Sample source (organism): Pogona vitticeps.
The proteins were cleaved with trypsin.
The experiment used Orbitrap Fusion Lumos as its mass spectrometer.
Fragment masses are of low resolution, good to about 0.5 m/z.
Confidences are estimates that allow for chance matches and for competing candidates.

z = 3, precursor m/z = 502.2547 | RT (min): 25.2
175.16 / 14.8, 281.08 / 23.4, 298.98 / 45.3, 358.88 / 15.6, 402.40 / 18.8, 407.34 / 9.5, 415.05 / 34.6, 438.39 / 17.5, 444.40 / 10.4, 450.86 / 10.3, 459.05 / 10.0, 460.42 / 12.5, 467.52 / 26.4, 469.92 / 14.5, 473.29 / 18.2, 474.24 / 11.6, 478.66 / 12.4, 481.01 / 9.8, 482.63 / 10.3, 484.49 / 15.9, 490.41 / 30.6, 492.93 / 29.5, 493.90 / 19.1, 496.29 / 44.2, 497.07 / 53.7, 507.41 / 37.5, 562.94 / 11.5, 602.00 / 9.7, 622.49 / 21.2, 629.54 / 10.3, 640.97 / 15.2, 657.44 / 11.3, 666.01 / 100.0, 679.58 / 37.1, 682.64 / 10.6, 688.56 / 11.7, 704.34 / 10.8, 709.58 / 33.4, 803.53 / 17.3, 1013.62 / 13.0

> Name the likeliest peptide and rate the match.
SSSTEPKEGKPTEK
ID confidence: 99%
Next best: none

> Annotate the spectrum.
175.16 [b(2)], 444.40 [y(12)+++], 459.05 [y(8)++], 496.29 [p-H2O+++], 507.41 [y(9)++], 562.94 [y(10)-H2O++], 622.49 [y(11)++], 666.01 [y(12)++], 679.58 [b(13)++], 709.58 [y(13)++], 1013.62 [y(9)]

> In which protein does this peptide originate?
Neurofilament heavy polypeptide (NEFH, A0A6J0UED7), residues 900 to 913.

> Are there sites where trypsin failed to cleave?
1, on the C-terminal side of K7.

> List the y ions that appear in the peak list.
y8, y9, y11, y12 and y13.